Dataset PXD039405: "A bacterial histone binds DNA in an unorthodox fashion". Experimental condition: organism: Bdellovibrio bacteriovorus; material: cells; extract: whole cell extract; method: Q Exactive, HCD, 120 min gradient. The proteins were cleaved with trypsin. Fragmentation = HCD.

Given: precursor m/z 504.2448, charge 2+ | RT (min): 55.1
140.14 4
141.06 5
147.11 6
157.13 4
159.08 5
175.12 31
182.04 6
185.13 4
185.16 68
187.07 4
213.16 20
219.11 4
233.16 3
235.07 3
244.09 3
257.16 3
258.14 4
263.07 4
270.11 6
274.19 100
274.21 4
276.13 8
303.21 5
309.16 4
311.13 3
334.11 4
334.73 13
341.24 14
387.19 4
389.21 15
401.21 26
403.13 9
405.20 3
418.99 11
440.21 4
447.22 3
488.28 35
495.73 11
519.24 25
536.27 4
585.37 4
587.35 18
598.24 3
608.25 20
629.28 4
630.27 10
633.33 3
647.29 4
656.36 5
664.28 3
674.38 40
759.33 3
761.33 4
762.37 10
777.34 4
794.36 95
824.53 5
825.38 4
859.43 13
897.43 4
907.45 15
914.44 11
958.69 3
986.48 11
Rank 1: ADM(ox)SVVDVR [0.99]
Chemical formula: C40H70N12O16S; Theoretical neutral mass: 1006.4753 Da; Error: -0.3 ppm; Intensity explained: 36%; Bonds covered: 7 of 8; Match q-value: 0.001; Measured neutral mass: 1006.475 Da
Marked peaks:
274.19 → y2
674.38 → y6
488.28 → y4
175.12 → y1
587.35 → y5
389.21 → y3
495.73 → parent-NH3^2
403.13 → b4-H2O
270.11 → b3-CH4SO
159.08 → a2
656.36 → y6-H2O
187.07 → b2
334.11 → b3
257.16 → y2-NH3